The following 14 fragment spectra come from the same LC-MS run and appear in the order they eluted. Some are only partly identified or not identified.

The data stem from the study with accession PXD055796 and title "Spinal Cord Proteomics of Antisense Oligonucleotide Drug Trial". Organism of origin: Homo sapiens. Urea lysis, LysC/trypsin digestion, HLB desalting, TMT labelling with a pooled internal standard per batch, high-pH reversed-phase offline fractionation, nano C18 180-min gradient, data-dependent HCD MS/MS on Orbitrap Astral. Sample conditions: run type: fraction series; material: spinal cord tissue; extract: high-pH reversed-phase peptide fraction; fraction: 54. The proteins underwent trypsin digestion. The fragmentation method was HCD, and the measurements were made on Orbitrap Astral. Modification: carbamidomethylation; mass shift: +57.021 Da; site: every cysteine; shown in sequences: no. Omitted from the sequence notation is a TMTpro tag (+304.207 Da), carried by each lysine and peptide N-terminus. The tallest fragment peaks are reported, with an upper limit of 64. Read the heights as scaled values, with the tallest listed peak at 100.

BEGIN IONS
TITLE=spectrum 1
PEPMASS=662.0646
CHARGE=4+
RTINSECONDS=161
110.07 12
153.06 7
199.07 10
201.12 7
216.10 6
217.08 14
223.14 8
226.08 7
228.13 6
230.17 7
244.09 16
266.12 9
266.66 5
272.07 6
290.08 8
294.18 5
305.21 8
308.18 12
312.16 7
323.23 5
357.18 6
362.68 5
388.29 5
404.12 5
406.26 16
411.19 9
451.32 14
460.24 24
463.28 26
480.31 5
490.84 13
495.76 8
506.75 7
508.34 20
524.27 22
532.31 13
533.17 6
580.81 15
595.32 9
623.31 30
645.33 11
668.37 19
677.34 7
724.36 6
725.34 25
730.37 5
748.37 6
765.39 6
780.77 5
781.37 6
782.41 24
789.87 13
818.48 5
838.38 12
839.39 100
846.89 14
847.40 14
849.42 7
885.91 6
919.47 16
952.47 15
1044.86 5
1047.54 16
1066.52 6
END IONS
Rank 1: TGCTDINECEIGAHNCGK isolated at M+1
Estimated probability: 99%
Peak labels: 110.07 -> imm H; 199.07 -> int TD-H2O; 216.10 -> int NE-CO; 217.08 -> int TD; 226.08 -> int NE-H2O; 228.13 -> int IN; 244.09 -> int NE; 266.12 -> int GAH; 272.07 -> int EC-H2O; 290.08 -> int EC; 305.21 -> whole tag; 404.12 -> int NEC; 406.26 -> b1; 451.32 -> y1; 460.24 -> y5++; 463.28 -> b2; 495.76 -> y6++; 508.34 -> y2; 524.27 -> y7++; 533.17 -> int NECE; 580.81 -> y8++; 595.32 -> a3; 623.31 -> b3; 645.33 -> y9++; 668.37 -> y3; 724.36 -> b4; 725.34 -> y10++; 765.39 -> y4-NH3; 782.41 -> y4; 789.87 -> y11++; 838.38 -> y12-NH3++; 839.39 -> b5; 846.89 -> y12++; 919.47 -> y5; 952.47 -> b6; 1047.54 -> y7; 1066.52 -> b7

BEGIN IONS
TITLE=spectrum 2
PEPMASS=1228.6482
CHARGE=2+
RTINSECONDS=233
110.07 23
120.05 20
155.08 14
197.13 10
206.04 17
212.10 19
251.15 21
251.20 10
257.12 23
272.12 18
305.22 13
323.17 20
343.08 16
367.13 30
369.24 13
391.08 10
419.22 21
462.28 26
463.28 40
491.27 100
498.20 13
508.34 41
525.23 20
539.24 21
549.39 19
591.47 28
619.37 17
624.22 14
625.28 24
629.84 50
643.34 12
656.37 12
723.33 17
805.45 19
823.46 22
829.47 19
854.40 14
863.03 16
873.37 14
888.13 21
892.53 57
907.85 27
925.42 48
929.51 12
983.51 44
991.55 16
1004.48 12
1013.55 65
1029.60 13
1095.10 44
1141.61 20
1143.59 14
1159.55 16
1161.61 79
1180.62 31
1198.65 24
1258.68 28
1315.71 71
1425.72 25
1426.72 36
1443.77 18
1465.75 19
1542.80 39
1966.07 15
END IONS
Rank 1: GEP(ox)GPVGVQGPP(ox)GPAGEEGK
Estimated probability: 35%
Peak labels: 197.13 -> int PV; 463.28 -> a2; 491.27 -> b2; 508.34 -> y2; 619.37 -> y3-H2O; 629.84 -> y10++; 643.34 -> b4-H2O; 805.45 -> y5-H2O; 823.46 -> y5; 983.51 -> y18++; 991.55 -> y7; 1013.55 -> b8; 1141.61 -> b9; 1143.59 -> y9-H2O; 1161.61 -> y9; 1180.62 -> b10-H2O; 1198.65 -> b10; 1258.68 -> y10; 1315.71 -> y11; 1425.72 -> y12-H2O; 1426.72 -> y12-NH3; 1465.75 -> b13; 1542.80 -> y13

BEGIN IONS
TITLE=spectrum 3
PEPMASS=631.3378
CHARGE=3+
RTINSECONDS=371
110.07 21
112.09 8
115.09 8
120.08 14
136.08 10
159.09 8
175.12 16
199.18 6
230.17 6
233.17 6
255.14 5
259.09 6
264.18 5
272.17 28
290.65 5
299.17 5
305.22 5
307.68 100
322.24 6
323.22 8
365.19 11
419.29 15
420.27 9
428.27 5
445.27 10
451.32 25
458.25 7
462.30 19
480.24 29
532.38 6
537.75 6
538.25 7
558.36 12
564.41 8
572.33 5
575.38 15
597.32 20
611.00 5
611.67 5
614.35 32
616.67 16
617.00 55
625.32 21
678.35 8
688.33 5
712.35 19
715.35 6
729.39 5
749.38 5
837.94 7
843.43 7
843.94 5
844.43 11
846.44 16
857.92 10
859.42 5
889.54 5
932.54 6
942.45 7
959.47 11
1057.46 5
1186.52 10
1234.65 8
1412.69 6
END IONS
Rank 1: RLIEDTEDWRPR isolated at M+2
Estimated probability: 90%
Peak labels: 112.09 -> imm R-NH3; 159.09 -> imm W; 175.12 -> y1; 255.14 -> y2-NH3; 272.17 -> y2; 299.17 -> y4-NH3++; 305.22 -> whole tag; 307.68 -> y4++; 365.19 -> y5++; 428.27 -> y3; 480.24 -> y7++; 537.75 -> y8++; 538.25 -> y8++ isotope; 597.32 -> y4-NH3; 614.35 -> y4; 712.35 -> y5-NH3; 715.35 -> y11++; 942.45 -> y7-NH3; 959.47 -> y7; 1057.46 -> y8-NH3

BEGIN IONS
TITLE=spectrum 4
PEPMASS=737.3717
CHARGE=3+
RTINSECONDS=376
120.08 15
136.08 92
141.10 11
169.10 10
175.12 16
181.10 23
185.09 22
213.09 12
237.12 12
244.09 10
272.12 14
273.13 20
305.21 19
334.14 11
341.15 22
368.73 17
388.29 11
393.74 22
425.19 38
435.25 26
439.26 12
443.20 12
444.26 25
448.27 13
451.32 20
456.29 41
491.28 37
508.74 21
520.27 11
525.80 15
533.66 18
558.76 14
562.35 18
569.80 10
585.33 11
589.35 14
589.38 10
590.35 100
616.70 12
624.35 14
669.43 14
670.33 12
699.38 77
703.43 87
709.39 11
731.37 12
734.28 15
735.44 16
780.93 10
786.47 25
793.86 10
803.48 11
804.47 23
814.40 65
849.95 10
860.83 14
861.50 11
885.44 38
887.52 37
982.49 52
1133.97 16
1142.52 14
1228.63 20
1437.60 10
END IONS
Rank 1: GEVITTYCPAN(deam)NEPIAR
Estimated probability: 98%
Peak labels: 136.08 -> imm Y; 141.10 -> int PA-CO; 169.10 -> int PA; 175.12 -> y1; 244.09 -> int NE; 305.21 -> whole tag; 341.15 -> int NEP; 439.26 -> y4-NH3; 456.29 -> y4; 491.28 -> b2; 562.35 -> a3; 585.33 -> y5; 590.35 -> b3; 699.38 -> y6; 703.43 -> b4; 731.37 -> prec-H2O+++; 786.47 -> b5-H2O; 804.47 -> b5; 814.40 -> y7; 885.44 -> y8; 887.52 -> b6-H2O; 982.49 -> y9; 1142.52 -> y10; 1228.63 -> b8

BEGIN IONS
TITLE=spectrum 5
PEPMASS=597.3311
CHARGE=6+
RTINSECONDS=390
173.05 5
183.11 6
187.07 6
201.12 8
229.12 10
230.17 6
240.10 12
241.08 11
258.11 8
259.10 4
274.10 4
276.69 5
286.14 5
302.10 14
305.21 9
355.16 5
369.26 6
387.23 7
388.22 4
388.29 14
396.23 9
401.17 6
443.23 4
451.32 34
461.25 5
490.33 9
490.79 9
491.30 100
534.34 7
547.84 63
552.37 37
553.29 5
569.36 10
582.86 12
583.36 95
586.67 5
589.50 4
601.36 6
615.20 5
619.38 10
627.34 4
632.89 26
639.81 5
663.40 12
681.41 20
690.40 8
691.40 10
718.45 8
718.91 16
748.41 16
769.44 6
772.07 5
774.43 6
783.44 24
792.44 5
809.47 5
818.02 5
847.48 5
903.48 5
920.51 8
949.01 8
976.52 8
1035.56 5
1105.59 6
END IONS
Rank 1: KEDIAVN(deam)GEVEGKEEVEQETK isolated at M+1
Estimated probability: 90%
Peak labels: 173.05 -> int N(deam)G; 187.07 -> int GE; 201.12 -> int DI-CO; 229.12 -> int DI; 240.10 -> int EQ-H2O; 258.11 -> int EQ; 276.69 -> y2++; 286.14 -> int AVN(deam); 302.10 -> int N(deam)GE; 305.21 -> whole tag; 369.26 -> b1++; 396.23 -> y4-H2O++; 401.17 -> int VN(deam)GE; 451.32 -> y1; 490.33 -> int GK; 491.30 -> b3++; 547.84 -> b4++; 552.37 -> y2; 583.36 -> b5++; 601.36 -> int EGK-H2O; 619.38 -> int EGK; 632.89 -> b6++; 639.81 -> y8-NH3++; 663.40 -> y3-H2O; 681.41 -> y3; 690.40 -> b7++; 718.45 -> int VEGK; 718.91 -> b8++; 748.41 -> int EGKE; 772.07 -> y15+++; 774.43 -> b9-H2O++; 783.44 -> b9++; 792.44 -> y4-NH3; 809.47 -> y4; 920.51 -> y5-H2O; 949.01 -> y11-NH3++

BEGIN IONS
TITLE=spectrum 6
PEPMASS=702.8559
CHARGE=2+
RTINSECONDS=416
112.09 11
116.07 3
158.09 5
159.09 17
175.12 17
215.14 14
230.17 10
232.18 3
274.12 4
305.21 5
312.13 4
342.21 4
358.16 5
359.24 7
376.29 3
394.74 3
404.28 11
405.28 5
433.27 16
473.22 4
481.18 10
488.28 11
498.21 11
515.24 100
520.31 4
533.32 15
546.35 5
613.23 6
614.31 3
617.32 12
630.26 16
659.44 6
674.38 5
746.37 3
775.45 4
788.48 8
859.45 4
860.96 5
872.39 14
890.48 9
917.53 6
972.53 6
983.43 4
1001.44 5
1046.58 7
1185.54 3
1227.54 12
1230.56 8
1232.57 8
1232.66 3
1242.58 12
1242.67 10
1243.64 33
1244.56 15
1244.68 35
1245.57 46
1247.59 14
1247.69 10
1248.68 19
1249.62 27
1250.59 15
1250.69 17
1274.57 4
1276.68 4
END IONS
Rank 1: VELEDWN(-nh3)GR
Estimated probability: 70%
Peak labels: 112.09 -> imm R-NH3; 158.09 -> y1-NH3; 159.09 -> imm W; 175.12 -> y1; 305.21 -> whole tag; 312.13 -> y3-NH3; 358.16 -> int LED; 376.29 -> a1; 404.28 -> b1; 498.21 -> y4-NH3; 515.24 -> y4; 533.32 -> b2; 613.23 -> y5-NH3; 630.26 -> y5; 775.45 -> b4; 872.39 -> y7; 890.48 -> b5; 983.43 -> y8-H2O; 1001.44 -> y8

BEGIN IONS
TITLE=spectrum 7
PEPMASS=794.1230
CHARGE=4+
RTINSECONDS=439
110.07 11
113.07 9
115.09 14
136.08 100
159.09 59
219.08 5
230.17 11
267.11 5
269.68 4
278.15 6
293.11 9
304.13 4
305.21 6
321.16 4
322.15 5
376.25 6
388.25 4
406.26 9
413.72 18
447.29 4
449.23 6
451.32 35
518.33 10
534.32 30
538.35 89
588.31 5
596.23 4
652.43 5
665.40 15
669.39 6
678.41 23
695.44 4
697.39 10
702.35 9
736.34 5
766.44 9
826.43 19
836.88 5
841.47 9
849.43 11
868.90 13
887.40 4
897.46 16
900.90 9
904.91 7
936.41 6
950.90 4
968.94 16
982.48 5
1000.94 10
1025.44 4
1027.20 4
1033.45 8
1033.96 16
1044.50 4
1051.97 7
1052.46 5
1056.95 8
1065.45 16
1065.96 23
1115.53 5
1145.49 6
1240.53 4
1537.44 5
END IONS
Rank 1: TQYEAM(ox)ASSNMHEAEEWYR(cit)SK
Estimated probability: 99%
Peak labels: 110.07 -> imm H; 136.08 -> imm Y; 159.09 -> imm W; 219.08 -> int AM(ox); 267.11 -> int HE; 269.68 -> y2++; 293.11 -> int YE; 305.21 -> whole tag; 321.16 -> int YR(cit); 406.26 -> b1; 451.32 -> y1; 534.32 -> b2; 538.35 -> y2; 669.39 -> a3; 678.41 -> y3-NH3; 695.44 -> y3; 697.39 -> b3; 826.43 -> b4; 841.47 -> y4-NH3; 897.46 -> b5; 900.90 -> b13++; 936.41 -> b14++; 1000.94 -> b15++; 1044.50 -> b6; 1056.95 -> b16-NH3++; 1065.45 -> b16++; 1065.96 -> b16++ isotope; 1115.53 -> b7

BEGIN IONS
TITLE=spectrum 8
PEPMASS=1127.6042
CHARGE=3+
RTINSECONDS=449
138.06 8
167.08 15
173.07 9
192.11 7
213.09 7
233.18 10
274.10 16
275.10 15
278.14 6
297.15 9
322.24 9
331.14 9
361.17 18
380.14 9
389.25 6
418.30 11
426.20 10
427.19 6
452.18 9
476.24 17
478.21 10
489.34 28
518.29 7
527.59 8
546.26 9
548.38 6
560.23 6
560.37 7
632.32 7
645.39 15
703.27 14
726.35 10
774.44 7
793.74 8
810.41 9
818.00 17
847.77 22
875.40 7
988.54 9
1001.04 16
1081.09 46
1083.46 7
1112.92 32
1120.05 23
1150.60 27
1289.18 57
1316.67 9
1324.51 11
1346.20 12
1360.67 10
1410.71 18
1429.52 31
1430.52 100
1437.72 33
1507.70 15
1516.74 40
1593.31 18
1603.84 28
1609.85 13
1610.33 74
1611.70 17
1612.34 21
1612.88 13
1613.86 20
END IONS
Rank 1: LAAEDATNEKQALQGEREGLEETLR isolated at M+1
Estimated probability: 75%
Peak labels: 389.25 -> y3; 418.30 -> b1; 489.34 -> b2; 518.29 -> y4; 560.37 -> b3; 1081.09 -> y16++; 1346.20 -> y21++; 1410.71 -> y22++; 1437.72 -> y23-NH3++

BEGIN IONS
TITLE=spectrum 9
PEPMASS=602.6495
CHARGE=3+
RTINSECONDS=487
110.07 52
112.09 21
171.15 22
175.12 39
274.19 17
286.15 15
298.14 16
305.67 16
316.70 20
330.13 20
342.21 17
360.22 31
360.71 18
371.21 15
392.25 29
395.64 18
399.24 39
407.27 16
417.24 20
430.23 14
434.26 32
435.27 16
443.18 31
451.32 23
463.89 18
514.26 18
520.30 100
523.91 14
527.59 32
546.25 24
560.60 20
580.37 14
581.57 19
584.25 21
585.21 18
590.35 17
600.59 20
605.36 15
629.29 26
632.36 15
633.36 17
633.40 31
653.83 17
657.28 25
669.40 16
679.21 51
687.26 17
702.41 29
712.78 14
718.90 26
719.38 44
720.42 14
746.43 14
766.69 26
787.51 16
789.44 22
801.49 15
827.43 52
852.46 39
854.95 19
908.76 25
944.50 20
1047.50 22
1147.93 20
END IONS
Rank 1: SQLSCVVVDDIE(-h2o)R
Estimated probability: 70%
Other possibilities: SQLSCVVVDD(-h2o)IER (20%)
Peak labels under the best match: 112.09 -> imm R-NH3; 175.12 -> y1; 286.15 -> y2; 330.13 -> int VDD; 392.25 -> b1; 399.24 -> y3; 514.26 -> y4; 520.30 -> b2; 629.29 -> y5; 633.40 -> b3; 702.41 -> b4-H2O; 720.42 -> b4; 827.43 -> y7

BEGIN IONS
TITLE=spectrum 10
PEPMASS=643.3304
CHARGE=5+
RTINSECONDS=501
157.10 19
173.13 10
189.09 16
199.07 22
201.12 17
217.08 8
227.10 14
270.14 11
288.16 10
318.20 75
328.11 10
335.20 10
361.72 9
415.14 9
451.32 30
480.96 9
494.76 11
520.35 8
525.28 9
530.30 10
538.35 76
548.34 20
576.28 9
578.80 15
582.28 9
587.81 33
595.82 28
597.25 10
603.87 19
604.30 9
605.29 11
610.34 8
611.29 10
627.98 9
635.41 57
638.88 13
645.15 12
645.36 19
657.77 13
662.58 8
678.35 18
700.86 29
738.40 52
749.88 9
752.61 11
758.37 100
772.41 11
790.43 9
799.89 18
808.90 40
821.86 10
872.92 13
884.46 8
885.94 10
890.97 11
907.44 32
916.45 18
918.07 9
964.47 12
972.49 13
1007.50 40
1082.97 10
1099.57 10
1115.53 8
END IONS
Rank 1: DRWPEVSPEDTQSLSLSEESPSK isolated at M+1
Estimated probability: 99%
Peak labels: 173.13 -> int SL-CO; 189.09 -> int DT-CO; 199.07 -> int DT-H2O; 201.12 -> int SL; 217.08 -> int DT; 227.10 -> int PE; 270.14 -> int SLS-H2O; 288.16 -> int SLS; 318.20 -> y3++; 361.72 -> y4++; 451.32 -> y1; 494.76 -> b5++; 520.35 -> y2-H2O; 525.28 -> y7-H2O++; 538.35 -> y2; 548.34 -> a2; 578.80 -> b7-H2O++; 587.81 -> b7++; 635.41 -> y3; 700.86 -> b9++; 758.37 -> b10++; 799.89 -> b11-H2O++; 808.90 -> b11++; 872.92 -> b12++; 907.44 -> b13-H2O++; 916.45 -> b13++; 964.47 -> b14-NH3++; 1007.50 -> b15-H2O++

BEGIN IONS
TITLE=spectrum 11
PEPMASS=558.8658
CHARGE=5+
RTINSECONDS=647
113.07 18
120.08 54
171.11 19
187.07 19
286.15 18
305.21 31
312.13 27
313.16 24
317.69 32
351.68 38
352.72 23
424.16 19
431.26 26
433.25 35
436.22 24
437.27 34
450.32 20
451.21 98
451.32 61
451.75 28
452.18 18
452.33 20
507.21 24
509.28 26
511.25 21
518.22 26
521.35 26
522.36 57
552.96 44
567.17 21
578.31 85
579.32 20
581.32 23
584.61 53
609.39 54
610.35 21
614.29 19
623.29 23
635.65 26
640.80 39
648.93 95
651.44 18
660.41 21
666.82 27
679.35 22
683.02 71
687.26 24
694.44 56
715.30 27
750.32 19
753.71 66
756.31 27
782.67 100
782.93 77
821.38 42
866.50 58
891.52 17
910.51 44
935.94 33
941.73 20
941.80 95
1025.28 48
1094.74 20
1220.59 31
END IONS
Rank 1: SGEEDFESLASQFSDCSSAK isolated at M+1
Estimated probability: 60%
Peak labels: 120.08 -> imm F; 305.21 -> whole tag; 431.26 -> b2-H2O; 451.32 -> y1; 522.36 -> y2; 578.31 -> b3; 609.39 -> y3

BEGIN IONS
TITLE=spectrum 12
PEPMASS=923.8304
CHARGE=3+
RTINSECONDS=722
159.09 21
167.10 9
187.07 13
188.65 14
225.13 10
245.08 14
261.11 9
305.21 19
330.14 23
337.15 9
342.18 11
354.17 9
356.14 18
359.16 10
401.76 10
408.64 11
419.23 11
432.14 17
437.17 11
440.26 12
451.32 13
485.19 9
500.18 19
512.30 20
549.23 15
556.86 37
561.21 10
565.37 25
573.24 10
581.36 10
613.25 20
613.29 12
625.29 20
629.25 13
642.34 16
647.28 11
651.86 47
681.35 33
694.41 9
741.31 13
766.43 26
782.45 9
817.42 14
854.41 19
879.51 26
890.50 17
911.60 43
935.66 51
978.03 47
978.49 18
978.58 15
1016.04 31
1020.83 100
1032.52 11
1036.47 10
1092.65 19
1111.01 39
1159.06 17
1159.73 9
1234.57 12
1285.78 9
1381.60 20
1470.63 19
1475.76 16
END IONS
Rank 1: FLESLPEEEQ(deam)QRVLGEEK
Estimated probability: 20%
Other possibilities: FLESLPEEEQQ(deam)RVLGEEK (20%)
Peak labels under the best match: 305.21 -> whole tag; 440.26 -> y5++; 451.32 -> y1; 565.37 -> b2; 694.41 -> b3; 766.43 -> y4; 879.51 -> y5; 978.58 -> y6

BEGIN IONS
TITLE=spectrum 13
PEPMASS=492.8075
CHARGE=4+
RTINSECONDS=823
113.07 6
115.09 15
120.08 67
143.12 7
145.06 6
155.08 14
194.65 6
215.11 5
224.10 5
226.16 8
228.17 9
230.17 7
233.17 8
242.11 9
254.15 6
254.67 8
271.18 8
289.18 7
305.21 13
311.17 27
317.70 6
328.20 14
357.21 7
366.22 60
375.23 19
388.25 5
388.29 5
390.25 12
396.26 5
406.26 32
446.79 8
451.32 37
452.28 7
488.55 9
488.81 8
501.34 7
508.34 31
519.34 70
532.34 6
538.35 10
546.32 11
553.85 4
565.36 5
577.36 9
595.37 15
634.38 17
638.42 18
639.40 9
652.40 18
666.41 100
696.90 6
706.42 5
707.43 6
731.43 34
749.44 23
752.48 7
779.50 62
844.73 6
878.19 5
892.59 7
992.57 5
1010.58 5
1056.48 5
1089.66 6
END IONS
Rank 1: TLFILRGLPGSGK isolated at M+1
Estimated probability: 90%
Peak labels: 120.08 -> imm F; 145.06 -> int GS; 155.08 -> int PG; 224.10 -> int PGS-H2O; 226.16 -> y1++; 242.11 -> int PGS; 254.67 -> y2++; 289.18 -> y3-H2O++; 305.21 -> whole tag; 317.70 -> y4-H2O++; 366.22 -> y5-H2O++; 375.23 -> y5++; 406.26 -> b1; 451.32 -> y1; 501.34 -> b2-H2O; 508.34 -> y2; 519.34 -> b2; 577.36 -> y3-H2O; 595.37 -> y3; 634.38 -> y4-H2O; 638.42 -> a3; 652.40 -> y4; 666.41 -> b3; 731.43 -> y5-H2O; 749.44 -> y5; 779.50 -> b4; 892.59 -> b5

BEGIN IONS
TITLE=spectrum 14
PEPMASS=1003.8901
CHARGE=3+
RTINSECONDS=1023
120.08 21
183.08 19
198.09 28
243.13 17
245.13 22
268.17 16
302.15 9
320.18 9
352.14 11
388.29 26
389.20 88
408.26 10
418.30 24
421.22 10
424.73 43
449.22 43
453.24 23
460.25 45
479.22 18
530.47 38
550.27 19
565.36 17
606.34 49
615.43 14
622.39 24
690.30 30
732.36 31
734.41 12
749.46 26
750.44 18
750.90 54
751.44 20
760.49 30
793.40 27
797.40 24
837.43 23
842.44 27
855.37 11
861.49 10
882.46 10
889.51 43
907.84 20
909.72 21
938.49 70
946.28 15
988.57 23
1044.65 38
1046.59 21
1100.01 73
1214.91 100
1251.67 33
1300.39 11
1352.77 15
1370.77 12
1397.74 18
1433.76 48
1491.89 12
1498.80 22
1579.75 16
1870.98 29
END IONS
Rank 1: DVSGNAAFLAFTPFGFVVLQGNK isolated at M+2
Estimated probability: 60%
Peak labels: 120.08 -> imm F; 565.36 -> y2; 606.34 -> b3; 622.39 -> y3; 750.44 -> y4; 751.44 -> y4 isotope; 1044.65 -> y7-NH3; 1397.74 -> b11; 1498.80 -> b12